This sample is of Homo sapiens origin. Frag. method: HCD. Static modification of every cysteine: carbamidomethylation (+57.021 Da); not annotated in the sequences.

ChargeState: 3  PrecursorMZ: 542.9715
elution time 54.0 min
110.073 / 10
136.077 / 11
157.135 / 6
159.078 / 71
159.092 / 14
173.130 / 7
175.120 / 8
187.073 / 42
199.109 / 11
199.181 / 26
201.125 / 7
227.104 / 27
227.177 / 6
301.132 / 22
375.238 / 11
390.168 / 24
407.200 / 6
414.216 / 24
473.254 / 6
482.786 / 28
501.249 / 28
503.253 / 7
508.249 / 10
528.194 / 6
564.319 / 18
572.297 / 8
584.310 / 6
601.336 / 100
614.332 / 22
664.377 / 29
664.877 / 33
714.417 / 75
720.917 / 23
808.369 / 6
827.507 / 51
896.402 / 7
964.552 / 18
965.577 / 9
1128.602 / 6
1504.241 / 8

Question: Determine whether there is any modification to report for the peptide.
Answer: No, nothing to report.

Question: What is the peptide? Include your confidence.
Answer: {"DALSIYHILPETVR": "confident"}

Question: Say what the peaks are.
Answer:
Imm-H	110.073
Imm-Y	136.077
a2	159.078
internal LS-CO	173.130
y1	175.120
b2	187.073
internal PE-CO	199.109
internal IL-CO	199.181
internal LS	201.125
internal PE	227.104
internal IL	227.177
internal YH	301.132
y3	375.238
internal IYH	414.216
y8 2+	482.786
internal SIYH	501.249
y9 2+	564.319
y5-NH3	584.310
y5	601.336
y11 2+	664.377
y11 2+ isotope	664.877
y6	714.417
y12 2+	720.917
y7	827.507